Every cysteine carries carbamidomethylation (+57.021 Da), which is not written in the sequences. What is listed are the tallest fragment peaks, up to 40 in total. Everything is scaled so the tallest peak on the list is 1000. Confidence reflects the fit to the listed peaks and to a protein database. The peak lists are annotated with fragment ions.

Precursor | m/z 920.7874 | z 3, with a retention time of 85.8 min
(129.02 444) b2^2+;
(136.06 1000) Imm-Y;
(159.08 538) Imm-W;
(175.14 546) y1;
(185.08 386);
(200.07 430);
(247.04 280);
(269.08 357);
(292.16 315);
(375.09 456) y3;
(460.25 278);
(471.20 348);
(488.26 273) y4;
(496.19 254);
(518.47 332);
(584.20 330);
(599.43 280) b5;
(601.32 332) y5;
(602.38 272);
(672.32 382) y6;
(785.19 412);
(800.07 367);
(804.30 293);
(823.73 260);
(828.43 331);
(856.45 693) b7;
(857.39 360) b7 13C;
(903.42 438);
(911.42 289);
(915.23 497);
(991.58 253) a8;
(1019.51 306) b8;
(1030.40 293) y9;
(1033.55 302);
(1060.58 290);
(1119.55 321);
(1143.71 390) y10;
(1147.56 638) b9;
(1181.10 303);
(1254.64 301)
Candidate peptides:
1) VRTELWAYQPDEELDNEALIAER, probability 99%
Formula: C121H186N32O42 | Mass error: +0.0 ppm | Share of listed intensity explained: 47% | Cleavages seen: 12 of 22 | Source protein: Methionine synthase (metH, A0QZX6) | Location: 1125-1147 | Organism: Mycolicibacterium smegmatis | Observed mass: 2759.340 Da

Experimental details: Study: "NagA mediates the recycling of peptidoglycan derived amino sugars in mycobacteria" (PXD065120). This sample is of Mycolicibacterium smegmatis origin. Sample details: material: whole cells; medium: Middlebrook 7H9; time: mid-exponential phase (OD600 0.8); genotype: nagA deletion mutant. The digesting enzyme was trypsin. Note that the instrument was Orbitrap Fusion. Fragment masses are of low resolution, good to about 0.5 m/z.